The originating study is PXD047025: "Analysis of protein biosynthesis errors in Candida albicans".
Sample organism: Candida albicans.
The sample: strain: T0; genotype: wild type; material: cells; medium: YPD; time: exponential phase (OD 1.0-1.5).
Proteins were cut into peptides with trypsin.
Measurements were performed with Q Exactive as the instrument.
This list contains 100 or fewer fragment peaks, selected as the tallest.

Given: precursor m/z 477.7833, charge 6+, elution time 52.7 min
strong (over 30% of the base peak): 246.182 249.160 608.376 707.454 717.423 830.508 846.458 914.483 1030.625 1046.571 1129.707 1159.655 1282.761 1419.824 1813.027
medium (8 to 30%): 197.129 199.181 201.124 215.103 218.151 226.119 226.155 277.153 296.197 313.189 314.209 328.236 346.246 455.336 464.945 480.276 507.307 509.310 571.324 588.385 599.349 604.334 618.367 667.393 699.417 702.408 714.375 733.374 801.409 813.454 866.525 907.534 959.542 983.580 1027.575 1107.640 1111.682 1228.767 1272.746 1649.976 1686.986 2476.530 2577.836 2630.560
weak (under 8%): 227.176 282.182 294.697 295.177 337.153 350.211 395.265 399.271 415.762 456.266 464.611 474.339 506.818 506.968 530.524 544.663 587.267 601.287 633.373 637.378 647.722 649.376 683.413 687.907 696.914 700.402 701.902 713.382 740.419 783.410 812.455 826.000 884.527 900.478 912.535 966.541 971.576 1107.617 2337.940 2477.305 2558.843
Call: DVSPKPVVVKYGLNHVVSLIENKKAK, 99%
Mods: none
Chemical formula: C131H221N35O36
Theoretical neutral mass: 2860.6538 Da
Error: +0.8 ppm
Explained intensity: 33%
Annotation: 201.124: y2-NH3, 215.103: b2, 218.151: y2, 294.697: y5^2, 295.177: int. SPK-H2O, 296.197: int. PVV, 313.189: int. SPK, 314.209: int. SLI, 328.236: y3-H2O, 346.246: y3, 350.211: y6-H2O^2, 395.265: int. PVVV, 415.762: y7^2, 474.339: y4, 506.818: y9-H2O^2, 507.307: y9-NH3^2, 588.385: y5, 647.722: y17^3, 683.413: y12^2, 699.417: y6-H2O, 700.402: y6-NH3, 717.423: y6, 740.419: b14-NH3^2, 830.508: y7, 907.534: b17-H2O^2, 1030.625: y9, 1111.682: y10-H2O, 1129.707: y10, 1228.767: y11, 1649.976: y15, 1813.027: y16, 2630.560: y24-NH3